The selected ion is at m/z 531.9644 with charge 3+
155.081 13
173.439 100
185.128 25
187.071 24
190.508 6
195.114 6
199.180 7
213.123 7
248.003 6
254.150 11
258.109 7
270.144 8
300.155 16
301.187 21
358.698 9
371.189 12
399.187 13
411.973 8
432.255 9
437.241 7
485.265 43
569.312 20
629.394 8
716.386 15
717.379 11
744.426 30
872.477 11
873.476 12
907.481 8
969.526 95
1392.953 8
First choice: (ac)-VAGELLPGVFHVSAR, probability 0.85
Monoisotopic mass: 1592.8675 Da
Intensity explained: 62%
Backbone bonds with an ion: 8 of 14
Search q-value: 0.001
Species: Clostridioides difficile
Observed mass: 1592.871 Da
Residues the ladder does not order: V1-A2, G8-V9, V12-R15
What each peak is:
internal-PG 155.08
a2 185.13
internal-GE 187.07
b2-H2O 195.11
b2 213.12
internal-PGV 254.15
internal-AGE 258.11
b3 270.14
internal-GEL 300.16
y6²⁺ 358.70
a4 371.19
b4 399.19
y4 432.26
y9²⁺ 485.27
y5 569.31
y6 716.39
y8 872.48
y8+i 873.48
y9 969.53

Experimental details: This sample is of Clostridioides difficile 630 origin. Protein digestion was performed with trypsin. MS2 spectra: HCD, acquired on Orbitrap Fusion.